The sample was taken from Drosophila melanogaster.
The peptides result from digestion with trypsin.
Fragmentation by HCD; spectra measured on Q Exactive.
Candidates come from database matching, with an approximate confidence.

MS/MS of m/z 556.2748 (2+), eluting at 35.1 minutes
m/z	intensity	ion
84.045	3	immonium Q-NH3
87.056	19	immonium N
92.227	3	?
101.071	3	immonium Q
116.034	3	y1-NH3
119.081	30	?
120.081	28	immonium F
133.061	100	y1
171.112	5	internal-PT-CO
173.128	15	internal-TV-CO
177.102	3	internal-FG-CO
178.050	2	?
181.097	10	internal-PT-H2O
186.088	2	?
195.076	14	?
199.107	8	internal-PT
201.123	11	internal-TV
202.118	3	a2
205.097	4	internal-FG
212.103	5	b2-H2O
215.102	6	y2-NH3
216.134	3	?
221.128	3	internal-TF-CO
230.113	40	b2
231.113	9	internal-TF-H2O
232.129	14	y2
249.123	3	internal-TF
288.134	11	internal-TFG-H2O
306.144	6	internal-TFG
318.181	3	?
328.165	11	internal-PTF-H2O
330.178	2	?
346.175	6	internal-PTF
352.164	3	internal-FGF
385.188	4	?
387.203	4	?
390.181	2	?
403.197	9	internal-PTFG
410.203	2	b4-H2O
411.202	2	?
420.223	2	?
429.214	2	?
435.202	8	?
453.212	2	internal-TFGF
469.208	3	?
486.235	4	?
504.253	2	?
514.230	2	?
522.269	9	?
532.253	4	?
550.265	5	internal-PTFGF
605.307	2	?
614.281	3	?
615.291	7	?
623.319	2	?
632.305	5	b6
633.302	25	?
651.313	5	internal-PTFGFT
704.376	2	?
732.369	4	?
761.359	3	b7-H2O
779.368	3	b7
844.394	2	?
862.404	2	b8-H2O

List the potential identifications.
TQPTFGFTVN
P(correct): 0.99